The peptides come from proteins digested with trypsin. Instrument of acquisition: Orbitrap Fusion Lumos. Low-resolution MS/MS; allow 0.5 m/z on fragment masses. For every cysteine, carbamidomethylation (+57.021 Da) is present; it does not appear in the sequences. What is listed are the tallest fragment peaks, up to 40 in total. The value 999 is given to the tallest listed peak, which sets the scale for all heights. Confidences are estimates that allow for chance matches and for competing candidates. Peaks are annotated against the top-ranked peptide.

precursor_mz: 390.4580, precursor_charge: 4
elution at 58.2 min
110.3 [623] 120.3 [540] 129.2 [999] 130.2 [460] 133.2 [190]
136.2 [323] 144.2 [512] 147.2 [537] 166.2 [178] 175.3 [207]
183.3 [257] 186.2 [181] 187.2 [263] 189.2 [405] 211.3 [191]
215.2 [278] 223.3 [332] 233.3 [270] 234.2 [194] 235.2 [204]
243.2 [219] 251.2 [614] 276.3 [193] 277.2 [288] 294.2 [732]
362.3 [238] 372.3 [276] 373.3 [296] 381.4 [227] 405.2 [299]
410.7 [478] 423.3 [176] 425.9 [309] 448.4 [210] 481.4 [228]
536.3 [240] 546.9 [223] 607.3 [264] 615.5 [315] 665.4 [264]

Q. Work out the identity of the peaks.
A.
m/z 110.3: immonium H
m/z 120.3: immonium F
m/z 129.2: y1-H2O
m/z 147.2: y1
m/z 189.2: a2
m/z 276.3: y2-H2O
m/z 277.2: y2-NH3
m/z 294.2: y2
m/z 410.7: y10+++
m/z 423.3: y3
m/z 425.9: y7++
m/z 536.3: y4
m/z 546.9: y9++
m/z 615.5: y10++
m/z 665.4: y5

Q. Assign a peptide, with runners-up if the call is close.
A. DTLHLEGKELEFK [99%]

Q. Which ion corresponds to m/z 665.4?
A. The ion observed at m/z 665.4 is y5. It represents the last 5 residues (ELEFK), charge 1+.

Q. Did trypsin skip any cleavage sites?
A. 1; cleavage was missed after K8.